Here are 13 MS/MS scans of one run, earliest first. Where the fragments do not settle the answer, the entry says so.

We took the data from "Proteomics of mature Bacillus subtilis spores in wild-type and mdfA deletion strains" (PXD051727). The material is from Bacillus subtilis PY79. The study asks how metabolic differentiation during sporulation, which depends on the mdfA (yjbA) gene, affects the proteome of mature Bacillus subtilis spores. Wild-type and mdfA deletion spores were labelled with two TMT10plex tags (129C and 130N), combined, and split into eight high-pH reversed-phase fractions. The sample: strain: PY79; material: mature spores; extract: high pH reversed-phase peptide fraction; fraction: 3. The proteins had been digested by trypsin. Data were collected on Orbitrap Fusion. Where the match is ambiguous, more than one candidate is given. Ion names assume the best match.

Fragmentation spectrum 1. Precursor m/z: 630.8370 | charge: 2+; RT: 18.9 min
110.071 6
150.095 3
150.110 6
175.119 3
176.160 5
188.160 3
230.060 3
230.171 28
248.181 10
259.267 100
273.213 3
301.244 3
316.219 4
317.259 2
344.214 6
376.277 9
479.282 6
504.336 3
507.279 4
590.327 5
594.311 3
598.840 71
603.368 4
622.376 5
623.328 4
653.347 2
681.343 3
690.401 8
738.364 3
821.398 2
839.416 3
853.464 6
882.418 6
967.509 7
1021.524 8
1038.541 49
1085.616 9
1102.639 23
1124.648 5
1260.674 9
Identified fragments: 230.171 = intact tag | 316.219 = a_1 | 344.214 = b_1 | 376.277 = y_1 | 479.282 = a_2 | 507.279 = b_2 | 594.311 = b_3 | 598.840 = p-CH4SO^2+ | 603.368 = y_4-CH4SO | 653.347 = a_4 | 681.343 = b_4 | 690.401 = y_5-CH4SO | 738.364 = b_5 | 821.398 = b_6-CH4SO | 853.464 = y_6-CH4SO | 1260.674 = p
Peptide call: [TMT6plex]-NYSSGM[Oxidation]K[TMT6plex] 0.90
Molecular formula: C48[13C]8H91N11[15N]2O17S; Protein's organism: Bacillus subtilis; Observed mass: 1259.659 Da

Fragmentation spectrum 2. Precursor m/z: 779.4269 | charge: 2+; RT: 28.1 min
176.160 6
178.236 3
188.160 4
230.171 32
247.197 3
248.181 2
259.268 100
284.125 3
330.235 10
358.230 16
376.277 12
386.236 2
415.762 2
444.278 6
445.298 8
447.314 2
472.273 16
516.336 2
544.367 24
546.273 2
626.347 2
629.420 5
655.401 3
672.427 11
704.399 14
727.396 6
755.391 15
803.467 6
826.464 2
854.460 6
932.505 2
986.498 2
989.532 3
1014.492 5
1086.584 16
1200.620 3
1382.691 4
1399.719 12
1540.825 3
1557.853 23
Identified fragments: 230.171 = intact tag | 284.125 = int. PGE | 330.235 = a_1 | 358.230 = b_1 | 376.277 = y_1 | 444.278 = a_2 | 447.314 = y_2 | 472.273 = b_2 | 544.367 = y_3 | 626.347 = b_4 | 704.399 = y_4 | 727.396 = a_5 | 755.391 = b_5 | 803.467 = y_5 | 826.464 = a_6 | 854.460 = b_6 | 932.505 = y_6 | 986.498 = a_7 | 989.532 = y_7 | 1014.492 = b_7 | 1086.584 = y_8 | 1200.620 = y_9 | 1557.853 = p
Peptide call: [TMT6plex]-QNPGEVC[Carbamidomethyl]PAK[TMT6plex] 0.99
Molecular formula: C61[13C]8H114N16[15N]2O20S; Protein's organism: Bacillus subtilis; Observed mass: 1556.839 Da

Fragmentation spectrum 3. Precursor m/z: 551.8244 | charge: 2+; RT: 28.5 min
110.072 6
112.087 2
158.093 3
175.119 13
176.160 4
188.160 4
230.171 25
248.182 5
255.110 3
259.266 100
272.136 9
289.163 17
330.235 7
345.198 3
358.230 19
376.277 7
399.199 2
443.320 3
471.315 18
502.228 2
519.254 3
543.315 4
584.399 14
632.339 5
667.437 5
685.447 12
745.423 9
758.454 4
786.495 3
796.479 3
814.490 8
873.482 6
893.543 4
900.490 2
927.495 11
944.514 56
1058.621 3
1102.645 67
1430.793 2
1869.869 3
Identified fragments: 112.087 = imm(R-NH3) | 158.093 = y_1-NH3 | 175.119 = y_1 | 230.171 = intact tag | 272.136 = y_2-NH3 | 289.163 = y_2 | 330.235 = a_1 | 358.230 = b_1 | 443.320 = a_2 | 471.315 = b_2 | 502.228 = y_4-NH3 | 519.254 = y_4 | 543.315 = p-NH3^2+ | 584.399 = b_3 | 632.339 = y_5 | 667.437 = b_4-H2O | 685.447 = b_4 | 745.423 = y_6 | 786.495 = a_5 | 796.479 = b_5-H2O | 814.490 = b_5 | 1102.645 = p
Peptide call: [TMT6plex]-QILTENR 0.99
Molecular formula: C44[13C]4H84N13[15N]O15; Protein's organism: Bacillus subtilis; Observed mass: 1101.634 Da

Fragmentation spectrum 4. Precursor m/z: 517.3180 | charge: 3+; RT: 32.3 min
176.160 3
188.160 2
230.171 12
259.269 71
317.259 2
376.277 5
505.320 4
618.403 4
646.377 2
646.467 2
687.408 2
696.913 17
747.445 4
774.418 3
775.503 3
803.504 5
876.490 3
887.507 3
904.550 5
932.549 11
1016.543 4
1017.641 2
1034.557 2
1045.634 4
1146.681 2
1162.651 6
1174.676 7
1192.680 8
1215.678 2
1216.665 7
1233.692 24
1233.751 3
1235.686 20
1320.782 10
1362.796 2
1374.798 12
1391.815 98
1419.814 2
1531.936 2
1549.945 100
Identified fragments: 230.171 = intact tag | 376.277 = y_1 | 505.320 = y_2 | 618.403 = y_3 | 646.467 = a_2 | 747.445 = y_4 | 775.503 = a_3 | 803.504 = b_3 | 876.490 = y_5 | 904.550 = a_4 | 932.549 = b_4 | 1017.641 = a_5 | 1045.634 = b_5 | 1146.681 = a_6 | 1174.676 = b_6 | 1233.751 = y_6 | 1549.945 = p
Peptide call: [TMT6plex]-SK[TMT6plex]EELEK[TMT6plex] 0.90
Molecular formula: C60[13C]12H123N12[15N]3O21; Observed mass: 1548.932 Da

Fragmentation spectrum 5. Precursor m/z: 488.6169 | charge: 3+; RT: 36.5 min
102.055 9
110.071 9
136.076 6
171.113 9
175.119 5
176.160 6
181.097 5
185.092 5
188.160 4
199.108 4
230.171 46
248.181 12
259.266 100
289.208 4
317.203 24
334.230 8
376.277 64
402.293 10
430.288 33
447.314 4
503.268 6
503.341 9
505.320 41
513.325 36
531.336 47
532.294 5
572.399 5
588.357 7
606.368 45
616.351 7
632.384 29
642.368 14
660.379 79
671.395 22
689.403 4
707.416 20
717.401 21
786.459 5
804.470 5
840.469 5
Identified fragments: 102.055 = imm(E) | 171.113 = int. PT-CO | 181.097 = int. PT-H2O | 199.108 = int. PT | 230.171 = intact tag | 289.208 = a_1 | 317.203 = b_1 | 376.277 = y_1 | 402.293 = a_2 | 430.288 = b_2 | 503.341 = a_3 | 505.320 = y_2 | 513.325 = b_3-H2O | 531.336 = b_3 | 588.357 = y_3-H2O | 606.368 = y_3 | 632.384 = a_4 | 642.368 = b_4-H2O | 660.379 = b_4 | 689.403 = y_4-H2O | 707.416 = y_4 | 786.459 = y_5-H2O | 804.470 = y_5 | 840.469 = b_6-H2O
Peptide call: [TMT6plex]-SLTEPTTEK[TMT6plex] 0.99
Molecular formula: C58[13C]8H112N12[15N]2O22; Protein's organism: Bacillus subtilis; Observed mass: 1462.829 Da

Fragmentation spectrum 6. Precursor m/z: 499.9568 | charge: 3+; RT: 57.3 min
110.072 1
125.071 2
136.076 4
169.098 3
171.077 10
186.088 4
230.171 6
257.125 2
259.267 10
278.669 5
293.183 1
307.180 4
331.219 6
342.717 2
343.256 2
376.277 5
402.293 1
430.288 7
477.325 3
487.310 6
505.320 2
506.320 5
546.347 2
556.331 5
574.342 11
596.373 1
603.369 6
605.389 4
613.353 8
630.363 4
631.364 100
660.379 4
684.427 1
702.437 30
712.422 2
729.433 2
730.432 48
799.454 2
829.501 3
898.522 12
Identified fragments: 136.076 = imm(Y) | 230.171 = intact tag | 331.219 = b_1 | 376.277 = y_1 | 487.310 = y_2-H2O | 505.320 = y_2 | 660.379 = b_4
Peptide call: [TMT6plex]-TSLELGYEK[TMT6plex] 0.90
Molecular formula: C62[13C]8H114N12[15N]2O21; Protein's organism: Bacillus subtilis; Observed mass: 1496.849 Da

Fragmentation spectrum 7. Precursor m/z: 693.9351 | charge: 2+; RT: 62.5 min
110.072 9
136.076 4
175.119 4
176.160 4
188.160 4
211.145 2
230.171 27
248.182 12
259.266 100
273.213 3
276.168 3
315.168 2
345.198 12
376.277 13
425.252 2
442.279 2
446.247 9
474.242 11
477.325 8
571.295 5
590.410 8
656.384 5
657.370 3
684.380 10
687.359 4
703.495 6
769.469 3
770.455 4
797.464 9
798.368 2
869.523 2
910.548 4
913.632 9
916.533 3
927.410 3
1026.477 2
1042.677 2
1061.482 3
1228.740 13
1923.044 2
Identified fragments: 230.171 = intact tag | 345.198 = b_1 | 376.277 = y_1 | 446.247 = a_2 | 474.242 = b_2 | 477.325 = y_2 | 571.295 = b_3 | 590.410 = y_3 | 656.384 = a_4 | 684.380 = b_4 | 703.495 = y_4 | 769.469 = a_5 | 797.464 = b_5 | 910.548 = b_6 | 913.632 = y_6 | 1042.677 = y_7
Peptide call: [TMT6plex]-DEPIILTK[TMT6plex] 0.99
Molecular formula: C58[13C]8H113N11[15N]2O18; Protein's organism: Bacillus subtilis; Observed mass: 1385.856 Da

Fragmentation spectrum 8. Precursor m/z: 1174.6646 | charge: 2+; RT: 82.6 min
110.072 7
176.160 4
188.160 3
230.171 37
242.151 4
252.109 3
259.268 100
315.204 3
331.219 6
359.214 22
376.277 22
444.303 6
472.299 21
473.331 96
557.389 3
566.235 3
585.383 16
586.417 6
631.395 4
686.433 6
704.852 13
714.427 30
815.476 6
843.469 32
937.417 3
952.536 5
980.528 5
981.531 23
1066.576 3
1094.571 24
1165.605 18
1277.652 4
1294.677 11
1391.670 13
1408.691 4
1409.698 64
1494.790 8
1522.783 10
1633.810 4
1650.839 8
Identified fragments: 110.072 = imm(H) | 230.171 = intact tag | 242.151 = int. IQ | 252.109 = int. HN | 331.219 = a_1 | 359.214 = b_1 | 376.277 = y_1 | 444.303 = a_2 | 472.299 = b_2 | 473.331 = y_2 | 557.389 = a_3 | 585.383 = b_3 | 586.417 = y_3 | 686.433 = a_4 | 704.852 = b_10^2+ | 714.427 = b_4 | 815.476 = a_5 | 843.469 = b_5 | 952.536 = a_6 | 980.528 = b_6 | 1066.576 = a_7 | 1094.571 = b_7 | 1165.605 = b_8 | 1391.670 = b_10-NH3 | 1408.691 = b_10
Peptide call: [TMT6plex]-ELLEEHNAQDIQIIPK[TMT6plex] 0.99
Molecular formula: C99[13C]8H176N24[15N]2O32; Protein's organism: Bacillus subtilis; Observed mass: 2347.315 Da

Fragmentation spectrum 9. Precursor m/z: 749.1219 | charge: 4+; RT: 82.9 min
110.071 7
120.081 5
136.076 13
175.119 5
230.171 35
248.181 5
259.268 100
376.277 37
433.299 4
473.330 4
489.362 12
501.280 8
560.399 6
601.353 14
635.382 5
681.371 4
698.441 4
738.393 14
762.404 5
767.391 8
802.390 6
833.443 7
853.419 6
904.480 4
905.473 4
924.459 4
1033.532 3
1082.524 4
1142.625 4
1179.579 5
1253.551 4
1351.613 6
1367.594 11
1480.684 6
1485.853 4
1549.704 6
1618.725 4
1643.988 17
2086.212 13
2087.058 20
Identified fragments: 110.071 = imm(H) | 120.081 = imm(F) | 136.076 = imm(Y) | 230.171 = intact tag | 376.277 = y_1 | 489.362 = y_2 | 560.399 = y_3 | 767.391 = b_5 | 1253.551 = b_8 | 1367.594 = b_9 | 1480.684 = b_10 | 1549.704 = b_11-H2O
Peptide call: [TMT6plex]-EDGVHYYC[Carbamidomethyl]NISSPFAYDGEAIK[TMT6plex] 0.90
Molecular formula: C129[13C]8H199N29[15N]2O42S; Protein's organism: Bacillus subtilis; Observed mass: 2992.458 Da

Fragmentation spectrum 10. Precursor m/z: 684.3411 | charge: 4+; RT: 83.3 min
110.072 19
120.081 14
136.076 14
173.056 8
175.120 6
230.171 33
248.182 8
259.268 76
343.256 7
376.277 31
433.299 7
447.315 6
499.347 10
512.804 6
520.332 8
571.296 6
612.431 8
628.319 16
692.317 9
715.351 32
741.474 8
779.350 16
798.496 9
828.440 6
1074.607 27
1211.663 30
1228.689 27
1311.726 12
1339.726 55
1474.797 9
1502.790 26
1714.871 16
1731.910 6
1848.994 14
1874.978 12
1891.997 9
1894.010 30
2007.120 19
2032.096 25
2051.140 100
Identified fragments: 110.072 = imm(H) | 120.081 = imm(F) | 136.076 = imm(Y) | 175.120 = y_1 | 230.171 = intact tag | 343.256 = b_1 | 499.347 = b_3 | 571.296 = y_5-CH4SO | 612.431 = b_4 | 628.319 = y_6-CH4SO | 692.317 = y_6 | 715.351 = y_7-CH4SO | 741.474 = b_5 | 779.350 = y_7 | 798.496 = b_6 | 828.440 = y_8-CH4SO | 1074.607 = b_8 | 1211.663 = b_9 | 1311.726 = a_10 | 1339.726 = b_10 | 1474.797 = a_11 | 1502.790 = b_11 | 1714.871 = b_13
Peptide call: [TMT6plex]-LVGLEGFEHQYPDQLSGGM[Oxidation]QQR 0.99
Molecular formula: C116[13C]4H185N32[15N]O38S; Protein's organism: Bacillus subtilis; Observed mass: 2733.335 Da

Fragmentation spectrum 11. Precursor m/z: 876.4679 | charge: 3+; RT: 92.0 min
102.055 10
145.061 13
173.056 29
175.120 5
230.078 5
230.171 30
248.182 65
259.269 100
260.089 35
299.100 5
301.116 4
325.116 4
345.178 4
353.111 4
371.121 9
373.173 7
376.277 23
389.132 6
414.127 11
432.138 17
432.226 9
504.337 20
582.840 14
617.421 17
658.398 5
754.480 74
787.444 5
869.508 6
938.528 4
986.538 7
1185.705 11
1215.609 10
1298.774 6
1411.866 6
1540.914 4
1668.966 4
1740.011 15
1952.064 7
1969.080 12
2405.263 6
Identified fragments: 102.055 = imm(E) | 175.120 = y_1 | 230.171 = intact tag | 582.840 = b_6^2+ | 658.398 = y_6
Peptide call: [TMT6plex]-GYK[TMT6plex]LEDVLEEM[Oxidation]GMVVEGVR 0.45; or [TMT6plex]-GYK[TMT6plex]LEDVLEEMGM[Oxidation]VVEGVR 0.15; or other 0.40
Localization is not certain.
Observed mass: 2626.382 Da

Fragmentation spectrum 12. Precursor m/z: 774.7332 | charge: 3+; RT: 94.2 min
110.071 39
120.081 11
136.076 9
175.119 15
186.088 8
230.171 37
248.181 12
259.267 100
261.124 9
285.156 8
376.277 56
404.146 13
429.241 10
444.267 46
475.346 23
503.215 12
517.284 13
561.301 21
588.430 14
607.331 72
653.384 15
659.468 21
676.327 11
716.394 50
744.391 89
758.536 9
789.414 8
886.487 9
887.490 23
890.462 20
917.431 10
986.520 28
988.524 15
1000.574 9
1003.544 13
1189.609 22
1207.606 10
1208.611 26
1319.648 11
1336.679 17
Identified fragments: 110.071 = imm(H) | 120.081 = imm(F) | 136.076 = imm(Y) | 175.119 = y_1 | 230.171 = intact tag | 429.241 = b_5^2+ | 444.267 = b_2 | 561.301 = y_5 | 607.331 = b_3 | 676.327 = y_6 | 716.394 = a_4 | 744.391 = b_4 | 789.414 = y_7 | 890.462 = y_8 | 986.520 = b_6 | 1003.544 = y_9 | 1189.609 = y_11 | 1319.648 = b_9 | 1336.679 = y_12
Peptide call: [TMT6plex]-VDYHLEFGELTIDELSGR 0.99
Molecular formula: C101[13C]4H161N24[15N]O34; Protein's organism: Bacillus subtilis; Observed mass: 2321.178 Da

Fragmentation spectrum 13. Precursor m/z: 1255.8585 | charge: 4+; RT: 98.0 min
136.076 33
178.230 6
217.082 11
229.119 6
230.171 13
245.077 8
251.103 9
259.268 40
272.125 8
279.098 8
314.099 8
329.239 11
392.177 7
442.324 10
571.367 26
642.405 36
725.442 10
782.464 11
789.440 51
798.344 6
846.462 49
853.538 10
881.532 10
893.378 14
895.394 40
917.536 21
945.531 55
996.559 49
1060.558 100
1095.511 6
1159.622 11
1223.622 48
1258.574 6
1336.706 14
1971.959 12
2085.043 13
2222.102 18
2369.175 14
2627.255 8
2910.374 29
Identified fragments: 136.076 = imm(Y) | 217.082 = int. ES | 229.119 = int. ID | 230.171 = intact tag | 245.077 = int. DE | 251.103 = int. DY-CO | 272.125 = int. GVD | 279.098 = int. DY | 329.239 = b_1 | 392.177 = y_3 | 442.324 = b_2 | 571.367 = b_3 | 642.405 = b_4 | 725.442 = b_5-CH4SO | 782.464 = b_6-CH4SO | 789.440 = b_5 | 798.344 = y_6 | 846.462 = b_6 | 881.532 = b_7-CH4SO | 895.394 = y_7 | 917.536 = a_7 | 945.531 = b_7 | 996.559 = b_8-CH4SO | 1060.558 = b_8 | 1095.511 = y_9 | 1159.622 = b_9-CH4SO | 1223.622 = b_9 | 1258.574 = y_10 | 1336.706 = b_10
Peptide call: [TMT6plex]-VLEAM[Oxidation]GVDYIDESEVLTPADEEFHLNK[TMT6plex]NEYTVPFVC[Carbamidomethyl]GC[Carbamidomethyl]R 0.90
Molecular formula: C215[13C]8H341N51[15N]2O72S3; Protein's organism: Bacillus subtilis; Observed mass: 5019.405 Da